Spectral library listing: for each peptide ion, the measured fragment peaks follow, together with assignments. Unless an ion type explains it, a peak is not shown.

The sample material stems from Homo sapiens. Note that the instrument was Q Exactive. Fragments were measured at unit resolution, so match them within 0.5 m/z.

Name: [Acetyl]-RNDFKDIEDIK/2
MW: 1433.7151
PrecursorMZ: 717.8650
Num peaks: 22
120.08 100 imm F
129.10 6 y1-H2O
147.11 12 y1
357.18 29 y3-H2O
375.20 24 y3
428.22 4 b3
487.22 6 y4-NH3
504.25 20 y4
505.25 4 y4 iso1
600.31 6 y5-NH3
800.39 6 b6-H2O
801.38 7 b6-NH3
818.40 83 b6
819.40 25 b6 iso1
914.46 5 b7-NH3
931.48 42 b7
932.49 15 b7 iso1
1042.52 5 b8-H2O
1060.53 17 b8
1061.53 6 b8 iso1
1157.54 10 b9-H2O
1175.57 17 b9
ID confidence: high, 98%

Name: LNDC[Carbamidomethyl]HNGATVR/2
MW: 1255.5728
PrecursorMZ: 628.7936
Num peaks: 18
110.07 11 imm H
175.12 31 y1
274.12 8 y2
375.20 29 y3
446.22 22 y4
457.73 11 y8(2+)
503.24 48 b4 or y5
515.24 37 y9(2+)
572.28 12 y10(2+)
754.42 39 y7
755.42 14 y7 iso1
864.36 8 b8-H2O
882.38 61 b8
883.39 20 b8 iso1
914.45 39 y8
915.45 17 y8 iso1
1029.48 100 y9
1030.48 53 y9 iso1
ID confidence: high, 99%

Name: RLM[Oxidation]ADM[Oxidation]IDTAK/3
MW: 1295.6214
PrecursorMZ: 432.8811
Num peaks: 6
129.10 88 a1 or y1-H2O
136.08 100 b2(2+)
147.11 60 y1
208.95 89 b3(2+)
270.11 30 b2
750.42 14 b6
ID confidence: fairly high, 85%